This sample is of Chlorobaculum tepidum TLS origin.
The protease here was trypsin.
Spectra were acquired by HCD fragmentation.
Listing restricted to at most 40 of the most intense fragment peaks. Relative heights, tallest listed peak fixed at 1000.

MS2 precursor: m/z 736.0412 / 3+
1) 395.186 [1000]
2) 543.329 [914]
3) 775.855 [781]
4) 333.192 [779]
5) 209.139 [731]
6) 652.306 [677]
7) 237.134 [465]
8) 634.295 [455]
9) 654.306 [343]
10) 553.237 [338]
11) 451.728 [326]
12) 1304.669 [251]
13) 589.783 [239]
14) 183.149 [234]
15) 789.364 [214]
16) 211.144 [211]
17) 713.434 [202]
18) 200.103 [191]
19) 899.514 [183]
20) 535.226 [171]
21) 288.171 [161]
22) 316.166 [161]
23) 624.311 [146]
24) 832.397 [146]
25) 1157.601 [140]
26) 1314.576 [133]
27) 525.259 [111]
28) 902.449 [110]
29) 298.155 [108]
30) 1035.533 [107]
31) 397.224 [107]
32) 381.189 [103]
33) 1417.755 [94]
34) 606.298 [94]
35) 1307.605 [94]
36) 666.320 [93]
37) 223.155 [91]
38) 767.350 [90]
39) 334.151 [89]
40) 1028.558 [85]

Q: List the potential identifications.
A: HVDNSVHLFEEWGLPIWK 99%

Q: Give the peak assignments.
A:
* 395.19 = b7(2+)
* 543.33 = y4
* 775.86 = b13(2+)
* 333.19 = y2
* 209.14 = a2
* 652.31 = b6
* 237.13 = b2
* 634.30 = b6-H2O
* 654.31 = b11(2+)
* 553.24 = b5
* 451.73 = b8(2+)
* 1304.67 = y10
* 589.78 = b10(2+)
* 183.15 = internal LP-CO
* 789.36 = b7
* 211.14 = internal LP
* 713.43 = y6
* 899.51 = y7
* 535.23 = b5-H2O
* 316.17 = y2-NH3
* 624.31 = a6
* 832.40 = b14(2+)
* 1157.60 = y9
* 525.26 = b9(2+)
* 902.45 = b8
* 397.22 = internal PIW
* 1417.76 = y11
* 1307.61 = b11
* 334.15 = b3-H2O
* 1028.56 = y8

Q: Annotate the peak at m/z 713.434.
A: The identity of the m/z 713.434 peak is y6: the last 6 residues (GLPIWK), charge 1+.